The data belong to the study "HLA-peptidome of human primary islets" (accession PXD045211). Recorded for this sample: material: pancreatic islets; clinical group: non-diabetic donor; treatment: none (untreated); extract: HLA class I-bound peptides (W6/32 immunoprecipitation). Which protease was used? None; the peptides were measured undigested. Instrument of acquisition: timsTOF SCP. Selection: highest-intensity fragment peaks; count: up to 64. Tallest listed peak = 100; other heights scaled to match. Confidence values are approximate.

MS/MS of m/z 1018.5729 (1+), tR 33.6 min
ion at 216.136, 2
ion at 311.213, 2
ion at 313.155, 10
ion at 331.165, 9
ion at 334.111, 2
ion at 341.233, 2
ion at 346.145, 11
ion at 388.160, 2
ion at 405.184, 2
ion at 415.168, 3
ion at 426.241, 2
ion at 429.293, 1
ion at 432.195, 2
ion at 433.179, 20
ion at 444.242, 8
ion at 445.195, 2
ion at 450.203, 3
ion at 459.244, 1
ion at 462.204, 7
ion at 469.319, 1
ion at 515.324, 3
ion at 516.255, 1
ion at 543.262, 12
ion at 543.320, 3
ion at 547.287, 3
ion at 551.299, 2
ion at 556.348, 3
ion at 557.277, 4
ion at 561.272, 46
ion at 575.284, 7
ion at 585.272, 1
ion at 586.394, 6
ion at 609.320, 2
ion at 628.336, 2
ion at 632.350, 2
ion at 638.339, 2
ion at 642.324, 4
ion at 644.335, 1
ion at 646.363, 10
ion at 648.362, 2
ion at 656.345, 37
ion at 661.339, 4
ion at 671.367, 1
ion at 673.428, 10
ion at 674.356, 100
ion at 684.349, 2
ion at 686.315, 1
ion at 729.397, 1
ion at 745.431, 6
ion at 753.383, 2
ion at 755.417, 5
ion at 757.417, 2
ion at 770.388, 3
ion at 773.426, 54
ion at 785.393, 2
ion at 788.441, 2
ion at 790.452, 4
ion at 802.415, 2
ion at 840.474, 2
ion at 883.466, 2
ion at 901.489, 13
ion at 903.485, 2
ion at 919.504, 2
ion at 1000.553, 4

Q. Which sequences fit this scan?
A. VMDSKIVQV, secure, 99%

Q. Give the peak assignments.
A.
  586.394 y(5)
  673.428 y(6)
  919.504 y(8)
  346.145 b(3)
  433.179 b(4)
  561.272 b(5)
  674.356 b(6)
  773.426 b(7)
  901.489 b(8)
  415.168 b(4)-H2O
  543.262 b(5)-H2O
  656.345 b(6)-H2O
  755.417 b(7)-H2O
  883.466 b(8)-H2O
  405.184 a(4)
  646.363 a(6)
  745.431 a(7)
  1000.553 precursor-H2O
  216.136 internal-SK
  313.155 internal-DSK-H2O
  331.165 internal-DSK
  334.111 internal-MDS
  444.242 internal-DSKI
  462.204 internal-MDSK
  469.319 internal-KIVQ

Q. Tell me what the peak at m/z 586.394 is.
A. The signal at m/z 586.394 is annotated y(5): the last 5 residues (KIVQV), charge 1+.

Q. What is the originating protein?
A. Importin subunit alpha-5 (KPNA1, P52294), residues 434 to 442; it is shared, with other genes numbering 2.